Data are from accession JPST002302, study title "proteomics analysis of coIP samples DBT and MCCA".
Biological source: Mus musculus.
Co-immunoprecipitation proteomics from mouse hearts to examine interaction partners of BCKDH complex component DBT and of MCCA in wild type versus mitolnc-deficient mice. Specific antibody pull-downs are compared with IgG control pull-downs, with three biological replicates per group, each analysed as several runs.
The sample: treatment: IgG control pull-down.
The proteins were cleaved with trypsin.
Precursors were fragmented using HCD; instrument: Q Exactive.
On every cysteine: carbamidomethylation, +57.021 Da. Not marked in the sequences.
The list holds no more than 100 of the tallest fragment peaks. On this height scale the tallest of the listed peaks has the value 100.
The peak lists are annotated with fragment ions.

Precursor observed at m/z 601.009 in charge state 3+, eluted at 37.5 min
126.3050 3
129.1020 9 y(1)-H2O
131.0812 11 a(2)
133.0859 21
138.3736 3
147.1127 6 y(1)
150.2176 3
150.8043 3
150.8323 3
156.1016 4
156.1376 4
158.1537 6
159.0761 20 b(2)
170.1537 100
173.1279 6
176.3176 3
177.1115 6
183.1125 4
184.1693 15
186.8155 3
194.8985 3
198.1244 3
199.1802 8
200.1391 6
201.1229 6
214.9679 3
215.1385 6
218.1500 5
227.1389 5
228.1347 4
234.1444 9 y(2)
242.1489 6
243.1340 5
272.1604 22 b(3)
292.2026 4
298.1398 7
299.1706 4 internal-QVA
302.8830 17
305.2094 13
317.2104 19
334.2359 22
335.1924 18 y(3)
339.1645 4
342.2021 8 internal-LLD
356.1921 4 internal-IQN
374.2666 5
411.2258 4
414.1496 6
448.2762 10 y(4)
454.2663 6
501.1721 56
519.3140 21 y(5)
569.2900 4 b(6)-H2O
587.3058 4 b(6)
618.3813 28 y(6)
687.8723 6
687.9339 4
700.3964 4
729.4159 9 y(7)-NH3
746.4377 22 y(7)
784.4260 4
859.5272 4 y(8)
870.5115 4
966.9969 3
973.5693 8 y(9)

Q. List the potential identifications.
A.
1. SALLDSIQNLQVALTSK (99%)